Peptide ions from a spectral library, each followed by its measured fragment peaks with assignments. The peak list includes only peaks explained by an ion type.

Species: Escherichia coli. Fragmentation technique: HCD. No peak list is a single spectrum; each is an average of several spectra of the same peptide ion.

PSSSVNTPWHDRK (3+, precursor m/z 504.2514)
110.072 : 77% <H immonium>
129.102 : 44% <y1-H2O>
130.086 : 20% <y1-NH3>
147.113 : 24% <y1>
157.097 : 40% <a2>
159.092 : 9% <W immonium>
167.082 : 11% <b2-H2O>
175.072 : 13% <int SS>
185.092 : 23% <b2>
198.087 : 9% <int NT-H2O>
216.098 : 54% <int NT>
244.093 : 27% <int SSS-H2O>
254.113 : 9% <b3-H2O>
262.103 : 9% <int SSS>
303.214 : 34% <y2>
315.166 : 15% <int VNT>
341.144 : 10% <b4-H2O>
359.155 : 10% <b4>
418.241 : 19% <y3>
419.720 : 20% <y6 2+>
555.300 : 41% <y4>
576.799 : 8% <y9 2+>
655.312 : 9% <b7-H2O>
663.834 : 19% <y11 2+>
707.347 : 21% <y12 2+>
741.380 : 23% <y5>
821.409 : 8% <y6-NH3>
838.432 : 100% <y6>
939.483 : 17% <y7>
1053.524 : 30% <y8>
Certainty: 0.99

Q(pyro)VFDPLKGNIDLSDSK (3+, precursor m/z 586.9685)
120.081 : 55% <F immonium>
129.102 : 100% <y1-H2O>
130.087 : 12% <y1-NH3>
147.113 : 21% <y1>
183.113 : 10% <a2>
211.107 : 7% <b2>
216.135 : 9% <y2-H2O>
234.145 : 64% <y2>
339.239 : 6% <int PLK>
349.171 : 7% <y3>
436.204 : 15% <y4>
538.782 : 16% <y10 2+>
549.286 : 20% <y5>
581.298 : 6% <precursor-NH3 3+>
635.343 : 7% <y12-NH3 2+>
643.851 : 44% <y12 2+>
644.352 : 45% <y12 2+ M+1>
664.314 : 31% <y6>
701.357 : 5% <y13 2+>
701.864 : 6% <y13 2+ M+1>
777.397 : 8% <y7>
891.441 : 6% <y8>
948.463 : 37% <y9>
982.502 : 7% <b9>
1076.559 : 12% <y10>
Certainty: 0.99